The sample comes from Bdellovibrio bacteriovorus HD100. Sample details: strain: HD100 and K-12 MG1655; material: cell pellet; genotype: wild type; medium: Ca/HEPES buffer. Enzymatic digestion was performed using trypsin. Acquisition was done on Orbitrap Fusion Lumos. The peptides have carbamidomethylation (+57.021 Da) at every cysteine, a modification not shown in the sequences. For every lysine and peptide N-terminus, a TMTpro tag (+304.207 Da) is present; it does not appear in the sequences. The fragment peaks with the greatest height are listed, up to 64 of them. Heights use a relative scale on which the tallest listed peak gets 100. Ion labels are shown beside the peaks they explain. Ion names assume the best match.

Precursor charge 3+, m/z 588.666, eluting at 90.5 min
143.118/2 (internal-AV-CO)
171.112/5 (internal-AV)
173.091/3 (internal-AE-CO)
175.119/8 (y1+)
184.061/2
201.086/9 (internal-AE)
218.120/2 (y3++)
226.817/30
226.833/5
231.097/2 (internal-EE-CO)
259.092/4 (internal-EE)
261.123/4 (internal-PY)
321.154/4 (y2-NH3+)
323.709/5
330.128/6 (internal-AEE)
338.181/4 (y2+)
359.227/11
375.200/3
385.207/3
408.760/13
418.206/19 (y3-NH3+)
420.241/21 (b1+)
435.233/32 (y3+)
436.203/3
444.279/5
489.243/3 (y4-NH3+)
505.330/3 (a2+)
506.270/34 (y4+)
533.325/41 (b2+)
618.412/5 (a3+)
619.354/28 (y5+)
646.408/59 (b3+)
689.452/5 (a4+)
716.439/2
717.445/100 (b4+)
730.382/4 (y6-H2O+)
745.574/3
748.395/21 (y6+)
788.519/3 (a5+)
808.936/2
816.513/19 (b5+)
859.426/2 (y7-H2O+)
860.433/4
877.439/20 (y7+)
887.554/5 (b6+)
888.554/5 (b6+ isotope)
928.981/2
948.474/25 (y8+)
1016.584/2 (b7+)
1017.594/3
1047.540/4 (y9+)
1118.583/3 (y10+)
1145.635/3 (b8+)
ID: DLLAVAEELAPYR, 0.99
Modified residues: only the fixed ones | Theoretical neutral mass: 1762.9790 Da | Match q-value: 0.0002 | Stretches of unproven order: none